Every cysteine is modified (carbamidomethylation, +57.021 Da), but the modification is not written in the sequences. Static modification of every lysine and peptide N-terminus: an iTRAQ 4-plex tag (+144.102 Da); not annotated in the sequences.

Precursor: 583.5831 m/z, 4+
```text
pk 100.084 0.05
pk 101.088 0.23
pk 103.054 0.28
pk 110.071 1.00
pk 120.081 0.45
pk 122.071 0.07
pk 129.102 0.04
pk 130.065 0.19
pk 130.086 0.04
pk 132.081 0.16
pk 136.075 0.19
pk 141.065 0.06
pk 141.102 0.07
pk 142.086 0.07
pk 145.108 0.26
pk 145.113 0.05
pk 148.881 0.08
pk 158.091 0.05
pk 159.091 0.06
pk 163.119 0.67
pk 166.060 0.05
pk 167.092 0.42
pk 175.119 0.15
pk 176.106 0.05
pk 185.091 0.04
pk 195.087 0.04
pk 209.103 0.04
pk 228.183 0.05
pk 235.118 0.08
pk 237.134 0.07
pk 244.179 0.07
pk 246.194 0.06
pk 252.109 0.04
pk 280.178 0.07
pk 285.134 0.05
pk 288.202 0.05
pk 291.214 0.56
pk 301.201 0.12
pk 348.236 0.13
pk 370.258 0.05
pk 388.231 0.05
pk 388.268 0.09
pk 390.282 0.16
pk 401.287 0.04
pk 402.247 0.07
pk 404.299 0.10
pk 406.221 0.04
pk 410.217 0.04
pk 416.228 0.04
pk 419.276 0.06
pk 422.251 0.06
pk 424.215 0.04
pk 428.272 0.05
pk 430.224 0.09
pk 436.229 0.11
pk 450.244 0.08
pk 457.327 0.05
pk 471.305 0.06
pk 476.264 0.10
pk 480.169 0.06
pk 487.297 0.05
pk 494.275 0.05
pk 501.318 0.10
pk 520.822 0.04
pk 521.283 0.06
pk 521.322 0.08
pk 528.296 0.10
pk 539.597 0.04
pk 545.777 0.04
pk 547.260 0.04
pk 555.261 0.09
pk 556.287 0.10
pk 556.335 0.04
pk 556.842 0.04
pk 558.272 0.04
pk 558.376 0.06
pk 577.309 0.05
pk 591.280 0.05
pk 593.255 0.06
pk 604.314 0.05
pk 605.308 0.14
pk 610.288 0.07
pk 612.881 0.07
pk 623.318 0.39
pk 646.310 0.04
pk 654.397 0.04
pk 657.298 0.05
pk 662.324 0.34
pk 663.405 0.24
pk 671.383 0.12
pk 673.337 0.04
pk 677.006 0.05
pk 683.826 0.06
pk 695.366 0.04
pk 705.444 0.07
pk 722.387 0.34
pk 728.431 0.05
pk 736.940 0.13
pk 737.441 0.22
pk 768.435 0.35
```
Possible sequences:
1. VYSEVHFTLAKPPSVVNR (very strong, 99%)
Calculated mass: 2330.2990 Da
Mass error: +1.8 ppm
Matched intensity: 41%
Bonds covered: 14 of 17
Precursor neutral mass: 2330.303 Da
Peak labels: [(110.071, "imm H"), (120.081, "imm F"), (136.075, "imm Y"), (145.108, "whole tag"), (158.091, "y(1)-17"), (175.119, "y(1)"), (244.179, "b(1)"), (388.231, "y(3)"), (430.224, "b(6)^2+"), (457.327, "internal LAK"), (476.264, "b(3)-18"), (487.297, "y(4)"), (494.275, "b(3)"), (520.822, "y(8)^2+"), (556.335, "y(9)^2+"), (556.842, "y(9)^2+ isotope"), (558.376, "internal TLAK"), (605.308, "b(4)-18"), (612.881, "y(10)^2+"), (623.318, "b(4)"), (654.397, "y(11)-18^2+"), (663.405, "y(11)^2+"), (671.383, "y(6)"), (722.387, "b(5)"), (728.431, "y(12)-17^2+"), (736.940, "y(12)^2+"), (737.441, "y(12)^2+ isotope"), (768.435, "y(7)")]

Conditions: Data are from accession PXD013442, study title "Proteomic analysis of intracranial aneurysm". The biological material was derived from Homo sapiens. Experimental condition: material: brain vessel tissue; groups in itraq mix: control and three intracranial aneurysm subgroups (pooled). Digestion protease: trypsin. Fragmentation by HCD; spectra measured on LTQ Orbitrap.